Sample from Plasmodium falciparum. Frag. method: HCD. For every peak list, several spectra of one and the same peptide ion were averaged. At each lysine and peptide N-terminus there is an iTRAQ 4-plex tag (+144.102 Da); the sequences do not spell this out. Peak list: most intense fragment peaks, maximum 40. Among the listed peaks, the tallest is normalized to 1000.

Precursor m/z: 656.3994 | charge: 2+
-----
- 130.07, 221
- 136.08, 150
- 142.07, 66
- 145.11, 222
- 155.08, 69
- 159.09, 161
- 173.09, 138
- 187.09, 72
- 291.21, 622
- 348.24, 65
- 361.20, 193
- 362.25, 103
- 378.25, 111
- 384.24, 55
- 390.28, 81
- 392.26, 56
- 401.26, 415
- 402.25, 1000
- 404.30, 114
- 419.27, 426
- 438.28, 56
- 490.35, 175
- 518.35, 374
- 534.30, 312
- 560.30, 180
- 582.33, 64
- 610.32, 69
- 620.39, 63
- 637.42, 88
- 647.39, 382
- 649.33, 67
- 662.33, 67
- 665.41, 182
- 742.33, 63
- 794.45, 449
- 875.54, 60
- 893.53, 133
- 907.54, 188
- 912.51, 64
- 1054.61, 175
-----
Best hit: IFLFLDQK (confidence 99%)
Modified residues: only the fixed ones; Molecular formula: C59[13C]6H102N12[15N]2O14; Monoisotopic mass: 1310.7842 Da; Backbone bonds with an ion: 7 of 7
Explained peaks: 402.25 -> y2-NH3, 291.21 -> y1, 794.45 -> y5, 419.27 -> y2, 401.26 -> y2-H2O, 647.39 -> y4, 518.35 -> b3, 534.30 -> y3, 145.11 -> tag ion, 907.54 -> y6, 665.41 -> b4, 490.35 -> a3, 1054.61 -> y7, 893.53 -> b6, 637.42 -> a4